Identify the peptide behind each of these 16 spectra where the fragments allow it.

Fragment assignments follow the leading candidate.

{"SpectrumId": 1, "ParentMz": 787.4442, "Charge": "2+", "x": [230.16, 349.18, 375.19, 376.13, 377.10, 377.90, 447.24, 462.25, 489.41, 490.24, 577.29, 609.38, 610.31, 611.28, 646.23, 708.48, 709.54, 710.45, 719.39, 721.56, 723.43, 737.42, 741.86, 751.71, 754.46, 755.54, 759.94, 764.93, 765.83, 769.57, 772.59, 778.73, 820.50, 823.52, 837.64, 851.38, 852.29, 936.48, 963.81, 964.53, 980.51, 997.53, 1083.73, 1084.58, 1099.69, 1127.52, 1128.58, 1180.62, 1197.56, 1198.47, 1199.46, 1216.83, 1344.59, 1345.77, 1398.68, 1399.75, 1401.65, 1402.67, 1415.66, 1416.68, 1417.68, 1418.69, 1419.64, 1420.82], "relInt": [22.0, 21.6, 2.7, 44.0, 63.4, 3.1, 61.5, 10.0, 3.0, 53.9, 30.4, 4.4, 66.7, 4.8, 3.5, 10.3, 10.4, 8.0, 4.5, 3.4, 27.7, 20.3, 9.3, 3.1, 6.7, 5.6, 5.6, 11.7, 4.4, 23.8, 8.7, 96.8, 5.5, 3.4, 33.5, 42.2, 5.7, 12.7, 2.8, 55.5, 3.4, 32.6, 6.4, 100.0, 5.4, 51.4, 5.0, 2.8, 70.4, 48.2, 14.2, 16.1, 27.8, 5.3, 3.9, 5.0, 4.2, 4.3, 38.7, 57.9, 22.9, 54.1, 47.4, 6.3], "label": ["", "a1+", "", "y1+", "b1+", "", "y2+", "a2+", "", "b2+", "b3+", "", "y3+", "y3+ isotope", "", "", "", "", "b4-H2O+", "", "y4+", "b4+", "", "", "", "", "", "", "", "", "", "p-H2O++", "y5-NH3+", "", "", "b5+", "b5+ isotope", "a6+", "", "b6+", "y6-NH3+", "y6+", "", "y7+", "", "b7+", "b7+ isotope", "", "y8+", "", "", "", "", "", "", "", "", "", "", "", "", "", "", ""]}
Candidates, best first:
* (tmt)-FLSC(cam)NLYAK(tmt) (99%)
Taxon: Saccharomyces cerevisiae
Residues whose order the peaks leave open: none

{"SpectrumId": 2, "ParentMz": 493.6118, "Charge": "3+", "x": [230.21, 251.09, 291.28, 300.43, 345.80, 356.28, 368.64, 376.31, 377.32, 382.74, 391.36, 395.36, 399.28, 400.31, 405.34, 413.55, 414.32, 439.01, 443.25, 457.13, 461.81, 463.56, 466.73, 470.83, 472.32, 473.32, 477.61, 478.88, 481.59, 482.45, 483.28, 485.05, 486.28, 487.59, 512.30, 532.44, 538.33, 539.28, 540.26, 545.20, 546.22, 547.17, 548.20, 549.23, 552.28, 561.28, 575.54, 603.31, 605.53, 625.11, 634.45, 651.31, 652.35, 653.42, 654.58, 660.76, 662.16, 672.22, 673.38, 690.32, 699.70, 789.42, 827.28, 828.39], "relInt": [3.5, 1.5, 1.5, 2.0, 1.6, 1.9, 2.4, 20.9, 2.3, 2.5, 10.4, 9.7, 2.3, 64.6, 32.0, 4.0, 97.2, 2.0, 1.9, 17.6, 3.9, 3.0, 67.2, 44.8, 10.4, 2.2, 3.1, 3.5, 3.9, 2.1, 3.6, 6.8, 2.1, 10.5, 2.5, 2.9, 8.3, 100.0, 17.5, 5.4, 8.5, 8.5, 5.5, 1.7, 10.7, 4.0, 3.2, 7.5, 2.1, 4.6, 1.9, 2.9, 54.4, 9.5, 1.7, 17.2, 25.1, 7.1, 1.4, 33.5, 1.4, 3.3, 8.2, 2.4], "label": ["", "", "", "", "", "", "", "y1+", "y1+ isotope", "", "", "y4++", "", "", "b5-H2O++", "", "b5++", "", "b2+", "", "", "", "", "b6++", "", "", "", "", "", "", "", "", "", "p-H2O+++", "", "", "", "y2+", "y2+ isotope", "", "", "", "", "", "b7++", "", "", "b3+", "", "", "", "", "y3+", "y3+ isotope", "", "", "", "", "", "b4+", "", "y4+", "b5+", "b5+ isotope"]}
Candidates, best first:
* (tmt)-VNC(cam)SHLYK(tmt) (99%)
Taxon: Saccharomyces cerevisiae
Residues whose order the peaks leave open: V1-N2

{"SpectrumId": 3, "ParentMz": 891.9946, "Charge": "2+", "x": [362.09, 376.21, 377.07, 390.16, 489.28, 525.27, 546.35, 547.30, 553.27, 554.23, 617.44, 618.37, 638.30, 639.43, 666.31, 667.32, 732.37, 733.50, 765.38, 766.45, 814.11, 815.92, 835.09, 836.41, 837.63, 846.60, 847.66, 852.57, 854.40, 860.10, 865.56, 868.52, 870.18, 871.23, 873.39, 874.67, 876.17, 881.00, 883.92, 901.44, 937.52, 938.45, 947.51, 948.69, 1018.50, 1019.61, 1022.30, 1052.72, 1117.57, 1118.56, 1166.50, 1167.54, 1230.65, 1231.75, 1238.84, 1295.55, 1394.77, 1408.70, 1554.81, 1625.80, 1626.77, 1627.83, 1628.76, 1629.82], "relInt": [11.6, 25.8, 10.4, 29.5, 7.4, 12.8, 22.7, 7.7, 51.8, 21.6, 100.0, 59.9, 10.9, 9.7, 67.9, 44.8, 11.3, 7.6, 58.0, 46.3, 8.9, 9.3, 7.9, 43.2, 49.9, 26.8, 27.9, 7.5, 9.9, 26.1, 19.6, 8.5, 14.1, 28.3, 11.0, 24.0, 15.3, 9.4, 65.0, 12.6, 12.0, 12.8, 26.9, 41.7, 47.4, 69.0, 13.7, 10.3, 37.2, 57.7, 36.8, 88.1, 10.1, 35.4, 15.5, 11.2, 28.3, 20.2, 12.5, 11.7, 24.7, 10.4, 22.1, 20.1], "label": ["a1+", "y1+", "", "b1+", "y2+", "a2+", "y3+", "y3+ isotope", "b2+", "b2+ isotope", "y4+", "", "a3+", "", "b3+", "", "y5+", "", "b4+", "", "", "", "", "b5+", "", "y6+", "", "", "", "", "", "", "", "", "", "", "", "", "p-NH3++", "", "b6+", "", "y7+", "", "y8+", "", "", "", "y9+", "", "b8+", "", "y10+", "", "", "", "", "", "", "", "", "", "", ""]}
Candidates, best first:
* (tmt)-C(cam)YIVATNDAGLK(tmt) (99%)
Taxon: Saccharomyces cerevisiae
Residues whose order the peaks leave open: none

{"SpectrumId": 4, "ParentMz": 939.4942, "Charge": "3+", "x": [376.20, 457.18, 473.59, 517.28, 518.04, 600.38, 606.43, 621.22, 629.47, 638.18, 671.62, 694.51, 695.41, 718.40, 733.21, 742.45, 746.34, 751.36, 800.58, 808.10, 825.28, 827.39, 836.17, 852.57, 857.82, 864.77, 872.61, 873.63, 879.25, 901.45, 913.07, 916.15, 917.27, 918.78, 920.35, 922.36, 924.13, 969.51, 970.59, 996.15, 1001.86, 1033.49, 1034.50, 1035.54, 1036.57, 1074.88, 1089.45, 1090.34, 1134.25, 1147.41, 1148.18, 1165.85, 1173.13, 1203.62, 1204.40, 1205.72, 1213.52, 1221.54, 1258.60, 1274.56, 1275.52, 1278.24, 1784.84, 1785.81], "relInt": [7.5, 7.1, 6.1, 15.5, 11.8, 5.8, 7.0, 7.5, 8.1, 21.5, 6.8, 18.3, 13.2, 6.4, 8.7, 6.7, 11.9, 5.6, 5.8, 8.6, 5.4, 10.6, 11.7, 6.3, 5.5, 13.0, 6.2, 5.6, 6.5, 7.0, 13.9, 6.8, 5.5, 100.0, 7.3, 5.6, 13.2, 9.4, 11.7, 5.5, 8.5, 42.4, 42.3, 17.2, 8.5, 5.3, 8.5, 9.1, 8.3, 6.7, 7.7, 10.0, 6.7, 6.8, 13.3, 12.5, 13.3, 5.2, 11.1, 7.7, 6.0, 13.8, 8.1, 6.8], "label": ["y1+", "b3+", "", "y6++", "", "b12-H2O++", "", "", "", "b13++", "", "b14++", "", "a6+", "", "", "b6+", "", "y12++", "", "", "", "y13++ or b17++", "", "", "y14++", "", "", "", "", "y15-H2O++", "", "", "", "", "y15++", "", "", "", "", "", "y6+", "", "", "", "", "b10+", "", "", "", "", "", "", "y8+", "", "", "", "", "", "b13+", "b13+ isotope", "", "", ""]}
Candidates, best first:
* (tmt)-GAVSSDGNGDGAGILLGIPHEFM(ox)K(tmt) (99%)
Taxon: Saccharomyces cerevisiae
Residues whose order the peaks leave open: G1-V3, S4-D6, G7-G9, G11-A12, G17-I18, P19-M23

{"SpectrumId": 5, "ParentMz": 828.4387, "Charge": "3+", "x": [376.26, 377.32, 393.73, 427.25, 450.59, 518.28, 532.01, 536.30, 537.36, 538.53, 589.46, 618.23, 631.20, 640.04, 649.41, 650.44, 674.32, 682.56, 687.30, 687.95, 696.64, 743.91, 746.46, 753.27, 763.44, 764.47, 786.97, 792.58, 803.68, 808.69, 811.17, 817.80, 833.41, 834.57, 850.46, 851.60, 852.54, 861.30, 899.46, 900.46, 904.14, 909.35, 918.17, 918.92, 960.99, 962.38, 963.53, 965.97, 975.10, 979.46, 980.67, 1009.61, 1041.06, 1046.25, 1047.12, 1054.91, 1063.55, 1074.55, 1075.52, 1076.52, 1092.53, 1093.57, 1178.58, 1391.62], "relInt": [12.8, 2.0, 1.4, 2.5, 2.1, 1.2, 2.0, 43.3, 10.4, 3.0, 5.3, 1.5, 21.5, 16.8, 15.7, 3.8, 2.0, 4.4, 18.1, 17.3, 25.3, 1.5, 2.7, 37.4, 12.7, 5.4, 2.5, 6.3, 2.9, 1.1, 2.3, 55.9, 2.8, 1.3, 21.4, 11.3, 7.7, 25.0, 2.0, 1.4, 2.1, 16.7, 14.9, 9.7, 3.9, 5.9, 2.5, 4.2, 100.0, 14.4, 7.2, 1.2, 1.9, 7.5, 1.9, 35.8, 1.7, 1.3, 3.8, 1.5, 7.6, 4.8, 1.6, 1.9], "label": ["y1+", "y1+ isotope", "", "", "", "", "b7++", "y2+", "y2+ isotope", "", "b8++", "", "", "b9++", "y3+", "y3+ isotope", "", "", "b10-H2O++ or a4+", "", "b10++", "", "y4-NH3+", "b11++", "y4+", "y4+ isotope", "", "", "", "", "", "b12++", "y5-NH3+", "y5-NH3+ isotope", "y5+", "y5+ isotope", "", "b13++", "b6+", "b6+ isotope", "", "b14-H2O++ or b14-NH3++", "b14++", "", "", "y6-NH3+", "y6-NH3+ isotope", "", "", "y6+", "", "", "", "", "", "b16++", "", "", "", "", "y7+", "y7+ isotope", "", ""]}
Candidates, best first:
* (tmt)-SHFNALYDTLLESNLC(cam)K(tmt) (99%)
Taxon: Saccharomyces cerevisiae
Residues whose order the peaks leave open: S1-L6

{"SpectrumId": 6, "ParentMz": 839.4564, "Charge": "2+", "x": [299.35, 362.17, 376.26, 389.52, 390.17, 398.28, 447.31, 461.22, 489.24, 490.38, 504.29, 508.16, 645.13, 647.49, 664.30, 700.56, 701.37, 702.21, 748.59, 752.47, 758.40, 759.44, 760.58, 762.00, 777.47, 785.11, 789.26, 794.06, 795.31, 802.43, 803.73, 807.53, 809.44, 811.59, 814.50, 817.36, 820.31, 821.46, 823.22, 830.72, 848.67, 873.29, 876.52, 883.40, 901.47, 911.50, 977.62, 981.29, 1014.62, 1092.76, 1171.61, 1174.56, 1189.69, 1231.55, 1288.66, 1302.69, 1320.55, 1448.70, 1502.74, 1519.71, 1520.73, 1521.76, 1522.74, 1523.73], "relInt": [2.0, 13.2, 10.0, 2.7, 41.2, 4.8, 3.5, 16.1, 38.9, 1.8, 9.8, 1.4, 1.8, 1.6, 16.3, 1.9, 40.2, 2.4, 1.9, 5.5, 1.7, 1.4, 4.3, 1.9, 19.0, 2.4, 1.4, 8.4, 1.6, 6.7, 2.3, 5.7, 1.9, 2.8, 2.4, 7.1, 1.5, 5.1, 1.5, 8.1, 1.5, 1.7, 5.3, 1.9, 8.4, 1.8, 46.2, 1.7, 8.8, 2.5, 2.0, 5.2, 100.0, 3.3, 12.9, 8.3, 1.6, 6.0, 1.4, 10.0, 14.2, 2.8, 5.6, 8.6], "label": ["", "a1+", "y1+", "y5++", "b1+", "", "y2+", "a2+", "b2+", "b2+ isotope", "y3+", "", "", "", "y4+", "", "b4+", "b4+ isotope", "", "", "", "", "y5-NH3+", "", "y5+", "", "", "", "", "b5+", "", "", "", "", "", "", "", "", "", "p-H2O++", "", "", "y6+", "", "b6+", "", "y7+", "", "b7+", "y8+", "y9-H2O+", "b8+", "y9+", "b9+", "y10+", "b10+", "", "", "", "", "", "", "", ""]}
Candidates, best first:
* (tmt)-C(cam)VPDTVLC(cam)GAK(tmt) (99%)
Taxon: Saccharomyces cerevisiae
Residues whose order the peaks leave open: none

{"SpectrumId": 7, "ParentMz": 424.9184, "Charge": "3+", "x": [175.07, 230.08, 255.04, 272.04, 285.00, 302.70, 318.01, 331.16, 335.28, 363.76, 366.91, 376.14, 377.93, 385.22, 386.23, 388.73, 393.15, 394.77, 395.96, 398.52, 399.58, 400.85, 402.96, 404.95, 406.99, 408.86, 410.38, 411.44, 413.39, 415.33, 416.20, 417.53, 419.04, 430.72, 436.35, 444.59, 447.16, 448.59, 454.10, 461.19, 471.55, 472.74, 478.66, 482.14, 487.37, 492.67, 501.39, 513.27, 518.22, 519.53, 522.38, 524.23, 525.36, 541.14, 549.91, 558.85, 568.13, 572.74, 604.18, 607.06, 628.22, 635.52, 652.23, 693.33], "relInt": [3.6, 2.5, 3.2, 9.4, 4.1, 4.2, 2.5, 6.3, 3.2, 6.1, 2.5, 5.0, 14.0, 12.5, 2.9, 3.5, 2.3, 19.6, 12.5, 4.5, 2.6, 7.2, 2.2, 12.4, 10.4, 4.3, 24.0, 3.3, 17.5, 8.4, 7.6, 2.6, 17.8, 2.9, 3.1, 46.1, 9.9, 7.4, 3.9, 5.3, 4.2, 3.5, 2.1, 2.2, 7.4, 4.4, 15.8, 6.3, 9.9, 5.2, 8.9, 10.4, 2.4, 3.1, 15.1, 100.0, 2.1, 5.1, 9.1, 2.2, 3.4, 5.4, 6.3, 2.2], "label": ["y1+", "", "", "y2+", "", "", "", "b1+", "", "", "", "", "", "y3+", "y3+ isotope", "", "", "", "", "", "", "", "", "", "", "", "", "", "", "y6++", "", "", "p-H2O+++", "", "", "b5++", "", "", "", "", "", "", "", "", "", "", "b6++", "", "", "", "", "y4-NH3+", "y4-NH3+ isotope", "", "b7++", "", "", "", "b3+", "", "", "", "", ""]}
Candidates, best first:
* (tmt)-TLC(cam)QRLPR (99%)
Taxon: Saccharomyces cerevisiae
Residues whose order the peaks leave open: Q4-R5

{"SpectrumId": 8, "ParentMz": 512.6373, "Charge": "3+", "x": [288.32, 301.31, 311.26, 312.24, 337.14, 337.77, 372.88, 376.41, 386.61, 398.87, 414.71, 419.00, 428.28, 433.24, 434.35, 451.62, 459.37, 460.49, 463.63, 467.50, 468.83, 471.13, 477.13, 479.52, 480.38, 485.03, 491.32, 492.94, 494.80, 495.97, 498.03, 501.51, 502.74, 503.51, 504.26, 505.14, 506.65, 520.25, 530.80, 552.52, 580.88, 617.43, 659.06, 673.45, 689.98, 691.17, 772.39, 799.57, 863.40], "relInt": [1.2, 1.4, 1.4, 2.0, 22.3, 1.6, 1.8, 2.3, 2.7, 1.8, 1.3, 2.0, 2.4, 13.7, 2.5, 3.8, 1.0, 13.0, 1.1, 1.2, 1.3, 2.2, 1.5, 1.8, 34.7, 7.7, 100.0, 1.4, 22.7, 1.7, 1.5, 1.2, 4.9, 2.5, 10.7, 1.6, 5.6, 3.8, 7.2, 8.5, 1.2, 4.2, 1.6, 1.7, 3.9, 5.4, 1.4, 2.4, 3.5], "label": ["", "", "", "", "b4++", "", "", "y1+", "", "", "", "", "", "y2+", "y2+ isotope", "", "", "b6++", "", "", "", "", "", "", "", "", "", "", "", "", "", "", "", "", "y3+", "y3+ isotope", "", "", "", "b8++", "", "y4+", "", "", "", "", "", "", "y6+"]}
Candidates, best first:
* (tmt)-RATDVM(ox)LAGK(tmt) (99%)
Taxon: Saccharomyces cerevisiae
Residues whose order the peaks leave open: R1-D4, V5-M6

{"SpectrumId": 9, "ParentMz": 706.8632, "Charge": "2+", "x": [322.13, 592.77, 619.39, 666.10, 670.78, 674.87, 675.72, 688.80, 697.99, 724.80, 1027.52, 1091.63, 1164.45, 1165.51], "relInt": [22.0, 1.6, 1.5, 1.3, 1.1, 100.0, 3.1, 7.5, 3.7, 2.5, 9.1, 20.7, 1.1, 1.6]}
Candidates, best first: no peptide assigned

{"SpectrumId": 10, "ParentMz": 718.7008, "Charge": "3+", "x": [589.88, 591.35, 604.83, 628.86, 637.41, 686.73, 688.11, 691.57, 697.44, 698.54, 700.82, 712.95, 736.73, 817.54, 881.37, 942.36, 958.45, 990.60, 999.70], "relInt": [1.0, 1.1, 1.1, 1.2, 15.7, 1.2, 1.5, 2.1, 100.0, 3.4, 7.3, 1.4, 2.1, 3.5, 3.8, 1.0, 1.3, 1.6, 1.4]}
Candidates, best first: unassigned

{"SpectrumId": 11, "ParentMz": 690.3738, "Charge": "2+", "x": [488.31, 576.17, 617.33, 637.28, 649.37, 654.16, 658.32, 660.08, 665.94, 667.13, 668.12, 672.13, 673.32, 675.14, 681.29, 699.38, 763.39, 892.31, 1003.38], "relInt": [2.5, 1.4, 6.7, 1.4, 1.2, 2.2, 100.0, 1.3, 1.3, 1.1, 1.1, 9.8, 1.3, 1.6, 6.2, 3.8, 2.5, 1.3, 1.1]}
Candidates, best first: no peptide assigned

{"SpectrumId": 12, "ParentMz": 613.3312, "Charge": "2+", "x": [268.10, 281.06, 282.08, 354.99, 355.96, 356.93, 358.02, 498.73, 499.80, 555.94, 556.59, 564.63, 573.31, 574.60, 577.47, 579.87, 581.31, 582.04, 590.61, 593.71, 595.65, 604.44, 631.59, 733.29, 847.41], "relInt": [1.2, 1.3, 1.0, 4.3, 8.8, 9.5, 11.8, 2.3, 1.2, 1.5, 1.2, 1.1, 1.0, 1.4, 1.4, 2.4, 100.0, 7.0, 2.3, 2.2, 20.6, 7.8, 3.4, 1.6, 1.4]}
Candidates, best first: unknown

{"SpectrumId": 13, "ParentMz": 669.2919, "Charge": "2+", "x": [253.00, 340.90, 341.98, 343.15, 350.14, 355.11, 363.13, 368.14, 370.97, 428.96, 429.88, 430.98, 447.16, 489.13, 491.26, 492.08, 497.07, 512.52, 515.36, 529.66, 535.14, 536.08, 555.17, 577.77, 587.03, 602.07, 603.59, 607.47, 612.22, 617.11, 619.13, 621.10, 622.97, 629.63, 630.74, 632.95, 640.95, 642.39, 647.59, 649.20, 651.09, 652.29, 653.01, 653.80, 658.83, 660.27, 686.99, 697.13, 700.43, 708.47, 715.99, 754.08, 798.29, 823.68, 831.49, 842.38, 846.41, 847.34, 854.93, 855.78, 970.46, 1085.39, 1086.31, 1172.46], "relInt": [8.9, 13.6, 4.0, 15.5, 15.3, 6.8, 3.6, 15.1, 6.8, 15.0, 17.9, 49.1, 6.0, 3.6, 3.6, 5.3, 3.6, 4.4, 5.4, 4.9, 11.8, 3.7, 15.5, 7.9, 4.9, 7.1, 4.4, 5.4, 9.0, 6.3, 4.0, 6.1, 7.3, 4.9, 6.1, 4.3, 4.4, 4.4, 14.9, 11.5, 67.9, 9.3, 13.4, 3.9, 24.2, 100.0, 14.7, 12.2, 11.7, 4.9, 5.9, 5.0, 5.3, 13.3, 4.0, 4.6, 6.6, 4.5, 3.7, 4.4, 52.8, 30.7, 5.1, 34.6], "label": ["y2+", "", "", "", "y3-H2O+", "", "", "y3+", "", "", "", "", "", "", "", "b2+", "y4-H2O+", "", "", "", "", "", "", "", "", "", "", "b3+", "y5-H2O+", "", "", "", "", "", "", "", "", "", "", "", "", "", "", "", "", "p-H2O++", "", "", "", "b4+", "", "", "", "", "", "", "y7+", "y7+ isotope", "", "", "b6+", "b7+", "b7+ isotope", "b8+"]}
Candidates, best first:
* (tmt)-YVDTDFDSM(ox) (99%)
Taxon: Saccharomyces cerevisiae
Residues whose order the peaks leave open: Y1-V2, D5-F6

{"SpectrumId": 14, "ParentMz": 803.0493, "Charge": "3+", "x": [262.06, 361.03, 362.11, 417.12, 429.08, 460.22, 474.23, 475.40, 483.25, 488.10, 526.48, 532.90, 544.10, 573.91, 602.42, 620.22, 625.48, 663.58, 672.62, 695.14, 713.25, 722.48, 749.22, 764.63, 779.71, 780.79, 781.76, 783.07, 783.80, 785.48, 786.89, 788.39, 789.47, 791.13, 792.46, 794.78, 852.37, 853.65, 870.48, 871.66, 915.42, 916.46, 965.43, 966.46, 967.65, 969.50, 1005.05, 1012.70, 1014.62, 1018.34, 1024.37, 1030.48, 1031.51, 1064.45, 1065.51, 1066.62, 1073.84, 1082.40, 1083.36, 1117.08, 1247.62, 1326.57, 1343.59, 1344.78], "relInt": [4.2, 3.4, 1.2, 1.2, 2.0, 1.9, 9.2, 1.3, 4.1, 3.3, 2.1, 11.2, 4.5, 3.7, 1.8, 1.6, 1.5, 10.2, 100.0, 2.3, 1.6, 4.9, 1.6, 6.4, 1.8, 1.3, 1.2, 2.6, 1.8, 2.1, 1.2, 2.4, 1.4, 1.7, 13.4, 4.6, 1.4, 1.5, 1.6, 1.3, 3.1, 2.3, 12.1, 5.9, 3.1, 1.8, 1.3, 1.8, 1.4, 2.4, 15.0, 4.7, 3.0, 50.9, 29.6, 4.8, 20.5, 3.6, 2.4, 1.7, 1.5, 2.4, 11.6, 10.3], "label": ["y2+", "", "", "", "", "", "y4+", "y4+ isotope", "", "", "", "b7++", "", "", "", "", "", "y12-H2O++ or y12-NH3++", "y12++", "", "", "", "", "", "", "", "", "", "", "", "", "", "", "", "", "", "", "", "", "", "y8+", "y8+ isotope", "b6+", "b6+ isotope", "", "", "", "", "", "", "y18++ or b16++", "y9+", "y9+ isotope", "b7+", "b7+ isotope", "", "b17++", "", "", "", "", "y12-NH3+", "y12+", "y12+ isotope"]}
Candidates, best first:
* (tmt)-MVC(cam)ETDVPSEDDPTQLVSR (99%)
Taxon: Saccharomyces cerevisiae
Residues whose order the peaks leave open: M1-D6, P8-E10, D12-Q15, L16-V17, S18-R19

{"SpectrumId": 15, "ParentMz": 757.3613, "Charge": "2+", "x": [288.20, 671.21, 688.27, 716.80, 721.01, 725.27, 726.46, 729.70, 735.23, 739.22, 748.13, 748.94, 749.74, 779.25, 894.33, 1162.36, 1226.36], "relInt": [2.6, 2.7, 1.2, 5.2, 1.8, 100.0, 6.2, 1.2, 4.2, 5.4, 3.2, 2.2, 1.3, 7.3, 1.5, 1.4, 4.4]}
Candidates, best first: unidentified

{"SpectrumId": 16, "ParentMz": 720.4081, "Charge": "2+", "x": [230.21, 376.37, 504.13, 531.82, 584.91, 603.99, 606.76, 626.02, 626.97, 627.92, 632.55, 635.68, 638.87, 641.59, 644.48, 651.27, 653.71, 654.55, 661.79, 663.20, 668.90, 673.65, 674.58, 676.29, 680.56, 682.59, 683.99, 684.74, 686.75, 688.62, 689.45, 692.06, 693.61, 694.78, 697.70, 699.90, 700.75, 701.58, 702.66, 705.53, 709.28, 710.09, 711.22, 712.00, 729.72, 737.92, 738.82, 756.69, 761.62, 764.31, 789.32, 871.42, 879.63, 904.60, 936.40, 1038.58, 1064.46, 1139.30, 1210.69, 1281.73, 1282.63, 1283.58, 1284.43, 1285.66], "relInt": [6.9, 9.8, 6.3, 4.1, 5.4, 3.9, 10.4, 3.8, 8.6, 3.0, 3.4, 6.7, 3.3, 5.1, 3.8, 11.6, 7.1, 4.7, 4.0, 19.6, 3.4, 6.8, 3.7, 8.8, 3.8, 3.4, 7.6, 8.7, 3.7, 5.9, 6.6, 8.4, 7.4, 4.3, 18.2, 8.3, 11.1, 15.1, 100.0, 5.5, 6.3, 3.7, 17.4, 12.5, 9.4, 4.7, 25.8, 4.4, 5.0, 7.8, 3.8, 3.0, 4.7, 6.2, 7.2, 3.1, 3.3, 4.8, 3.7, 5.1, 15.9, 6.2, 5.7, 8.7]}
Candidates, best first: unknown

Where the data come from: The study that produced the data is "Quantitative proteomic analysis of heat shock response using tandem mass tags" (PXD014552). Sample: Saccharomyces cerevisiae. Expect fragment mass errors of up to 0.5 m/z.